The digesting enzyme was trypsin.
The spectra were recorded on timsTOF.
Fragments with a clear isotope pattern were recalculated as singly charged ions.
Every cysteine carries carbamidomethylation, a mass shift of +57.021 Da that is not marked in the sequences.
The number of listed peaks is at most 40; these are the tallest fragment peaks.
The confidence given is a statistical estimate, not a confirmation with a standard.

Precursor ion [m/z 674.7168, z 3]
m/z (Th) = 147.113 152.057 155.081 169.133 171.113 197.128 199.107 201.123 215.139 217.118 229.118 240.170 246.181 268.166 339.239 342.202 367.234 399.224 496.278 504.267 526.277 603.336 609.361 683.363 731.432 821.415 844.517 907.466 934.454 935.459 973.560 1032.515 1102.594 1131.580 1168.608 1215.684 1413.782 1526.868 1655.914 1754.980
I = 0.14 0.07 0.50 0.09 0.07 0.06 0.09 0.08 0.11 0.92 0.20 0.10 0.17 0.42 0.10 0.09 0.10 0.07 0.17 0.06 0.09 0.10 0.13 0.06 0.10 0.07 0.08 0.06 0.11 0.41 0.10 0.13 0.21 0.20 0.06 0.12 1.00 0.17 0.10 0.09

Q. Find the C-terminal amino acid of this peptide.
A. Lysine, symbol K.

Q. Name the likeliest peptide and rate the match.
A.
1. PGIVELPTLEELKVEEVK (prob. 99%)

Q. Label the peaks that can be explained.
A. 147.113 y1, 246.181 y2, 504.267 y4, 603.336 y5, 731.432 y6, 844.517 y7, 973.560 y8, 1102.594 y9, 1215.684 y10, 1413.782 y12, 1526.868 y13, 1655.914 y14, 1754.980 y15, 155.081 b2, 268.166 b3, 367.234 b4, 496.278 b5, 609.361 b6, 240.170 a3, 339.239 a4, 171.113 internal GI, 197.128 internal TL-H2O, 199.107 internal PT, 201.123 internal VE-CO, 215.139 internal TL, 229.118 internal VE, 342.202 internal IVE, 399.224 internal GIVE, 683.363 internal PTLEEL

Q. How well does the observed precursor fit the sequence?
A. Calculated m/z 674.7172 implies an error of -0.5 ppm.

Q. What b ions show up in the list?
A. b2, b3, b4, b5 and b6.

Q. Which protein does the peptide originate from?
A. NADH dehydrogenase [ubiquinone] 1 alpha subcomplex subunit 8 (Ndufa8, Q9DCJ5), residues 2 to 19.